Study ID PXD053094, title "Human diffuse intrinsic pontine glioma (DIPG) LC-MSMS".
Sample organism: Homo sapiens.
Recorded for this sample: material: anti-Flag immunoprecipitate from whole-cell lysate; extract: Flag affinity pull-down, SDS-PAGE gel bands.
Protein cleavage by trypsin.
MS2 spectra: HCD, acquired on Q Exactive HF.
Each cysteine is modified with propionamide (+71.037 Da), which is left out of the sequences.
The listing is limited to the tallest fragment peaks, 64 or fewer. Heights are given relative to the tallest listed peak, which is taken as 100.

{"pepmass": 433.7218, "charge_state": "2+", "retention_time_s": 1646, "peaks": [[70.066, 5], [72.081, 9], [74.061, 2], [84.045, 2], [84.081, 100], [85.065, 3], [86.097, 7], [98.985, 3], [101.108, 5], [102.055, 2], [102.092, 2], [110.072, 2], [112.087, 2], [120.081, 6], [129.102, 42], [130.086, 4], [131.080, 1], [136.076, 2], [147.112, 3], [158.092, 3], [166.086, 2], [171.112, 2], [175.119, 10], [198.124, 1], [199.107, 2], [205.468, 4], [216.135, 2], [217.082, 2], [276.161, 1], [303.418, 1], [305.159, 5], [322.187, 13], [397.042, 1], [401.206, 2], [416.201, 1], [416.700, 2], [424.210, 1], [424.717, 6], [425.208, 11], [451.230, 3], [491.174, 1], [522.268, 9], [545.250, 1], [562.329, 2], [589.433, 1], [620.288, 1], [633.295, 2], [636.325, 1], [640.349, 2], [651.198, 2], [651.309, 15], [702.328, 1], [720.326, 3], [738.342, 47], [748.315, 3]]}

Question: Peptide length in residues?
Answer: It contains 7 residues.

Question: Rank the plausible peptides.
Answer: KSEAEFR (0.99)

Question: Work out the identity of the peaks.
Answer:
84.045,E-H2O immonium
84.081,K-NH3 immonium
101.108,a1
102.055,E immonium
112.087,R-NH3 immonium
120.081,F immonium
158.092,y1-NH3
175.119,y1
198.124,b2-H2O
199.107,b2-NH3
216.135,b2
305.159,y2-NH3
322.187,y2
424.717,precursor-H2O++
425.208,precursor-NH3++
451.230,y3
522.268,y4
633.295,y5-H2O
651.309,y5
720.326,y6-H2O
738.342,y6

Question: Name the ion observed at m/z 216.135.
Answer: m/z 216.135 = b2; the first 2 residues (KS), charge 1+.

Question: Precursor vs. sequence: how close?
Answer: The calculated m/z comes out at 433.7220, for an error of -0.4 ppm.